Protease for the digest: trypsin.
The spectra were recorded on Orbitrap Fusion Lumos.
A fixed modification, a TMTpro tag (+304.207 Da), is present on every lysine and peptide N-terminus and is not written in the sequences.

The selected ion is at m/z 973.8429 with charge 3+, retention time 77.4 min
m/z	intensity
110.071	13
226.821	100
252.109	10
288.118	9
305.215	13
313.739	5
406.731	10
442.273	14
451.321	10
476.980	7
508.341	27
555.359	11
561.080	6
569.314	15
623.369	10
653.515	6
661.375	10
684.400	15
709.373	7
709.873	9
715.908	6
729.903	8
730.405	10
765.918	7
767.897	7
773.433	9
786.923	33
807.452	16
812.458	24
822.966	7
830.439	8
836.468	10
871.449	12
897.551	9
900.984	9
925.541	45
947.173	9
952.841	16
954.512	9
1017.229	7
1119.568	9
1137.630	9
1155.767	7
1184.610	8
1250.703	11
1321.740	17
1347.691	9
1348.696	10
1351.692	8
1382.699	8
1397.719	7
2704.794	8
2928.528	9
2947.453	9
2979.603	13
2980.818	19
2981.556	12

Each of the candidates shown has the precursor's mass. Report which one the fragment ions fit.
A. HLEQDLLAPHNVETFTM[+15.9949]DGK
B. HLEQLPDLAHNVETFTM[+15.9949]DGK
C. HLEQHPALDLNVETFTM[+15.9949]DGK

HLEQLPDLAHNVETFTM[+15.9949]DGK, listed as B. The b and y ions that match come to 17 for A, 21 for B and 15 for C.

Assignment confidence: firm
Peak identities: 110.071 = immonium H; 252.109 = internal HN; 305.215 = intact tag; 406.731 = b4++; 442.273 = b1; 451.321 = y1; 508.341 = y2; 555.359 = b2; 569.314 = b7++; 623.369 = y3; 661.375 = b9++; 684.400 = b3; 729.903 = b10++; 730.405 = b10++ isotope; 786.923 = b11++; 807.452 = y5-CH4SO; 812.458 = b4; 836.468 = b12++; 871.449 = y5; 897.551 = a5; 900.984 = b13++; 925.541 = b5; 1119.568 = y7; 1137.630 = b7; 1184.610 = y8-CH4SO; 1250.703 = b8; 1321.740 = b9; 1347.691 = y9; 1348.696 = y9 isotope; 1397.719 = y10-CH4SO